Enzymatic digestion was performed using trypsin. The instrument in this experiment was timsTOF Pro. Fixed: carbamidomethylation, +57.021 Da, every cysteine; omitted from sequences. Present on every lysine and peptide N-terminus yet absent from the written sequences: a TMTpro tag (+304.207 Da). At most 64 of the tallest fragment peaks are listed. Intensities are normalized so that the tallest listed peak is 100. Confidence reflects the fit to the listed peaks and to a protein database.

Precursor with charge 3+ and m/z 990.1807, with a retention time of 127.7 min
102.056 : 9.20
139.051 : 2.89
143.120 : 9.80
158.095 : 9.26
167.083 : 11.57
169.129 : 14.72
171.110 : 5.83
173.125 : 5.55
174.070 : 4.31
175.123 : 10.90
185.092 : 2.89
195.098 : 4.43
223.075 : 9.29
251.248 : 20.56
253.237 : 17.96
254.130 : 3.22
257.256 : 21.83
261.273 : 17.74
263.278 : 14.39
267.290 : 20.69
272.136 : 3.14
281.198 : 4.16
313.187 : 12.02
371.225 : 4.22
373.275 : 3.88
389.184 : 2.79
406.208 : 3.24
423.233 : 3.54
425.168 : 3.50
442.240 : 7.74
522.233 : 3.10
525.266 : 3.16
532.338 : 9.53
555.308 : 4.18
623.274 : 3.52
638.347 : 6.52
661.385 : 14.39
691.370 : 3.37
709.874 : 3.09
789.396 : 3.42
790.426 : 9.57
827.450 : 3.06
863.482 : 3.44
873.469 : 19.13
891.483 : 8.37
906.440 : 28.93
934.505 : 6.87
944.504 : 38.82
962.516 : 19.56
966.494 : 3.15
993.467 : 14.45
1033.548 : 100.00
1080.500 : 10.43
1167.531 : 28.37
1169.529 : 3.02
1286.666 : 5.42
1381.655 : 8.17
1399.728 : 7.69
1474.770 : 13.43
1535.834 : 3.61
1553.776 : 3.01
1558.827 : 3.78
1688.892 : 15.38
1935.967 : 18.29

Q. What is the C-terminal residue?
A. R = arginine.

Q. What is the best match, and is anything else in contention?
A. GAVEETAAPSSLGITLSSSPVSTSEMR
Reliability: almost certain, 99%

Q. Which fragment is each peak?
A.
102.056 → Imm-E
158.095 → y1-NH3
167.083 → int. PS-H2O
185.092 → int. PS
522.233 → y4
532.338 → b3
623.274 → y5
661.385 → b4
790.426 → b5
863.482 → a6
873.469 → b6-H2O
891.483 → b6
906.440 → y8
944.504 → b7-H2O
962.516 → b7
993.467 → y9
1033.548 → b8
1080.500 → y10
1167.531 → y11
1286.666 → b11-H2O
1381.655 → y13
1399.728 → b12-H2O
1474.770 → b13
1688.892 → b15
1935.967 → y19

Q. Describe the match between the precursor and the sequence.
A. A theoretical m/z of 990.1750 puts the error at +5.8 ppm.

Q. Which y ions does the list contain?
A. y4, y5, y8, y9, y10, y11, y13 and y19.

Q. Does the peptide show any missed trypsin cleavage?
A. Zero missed sites.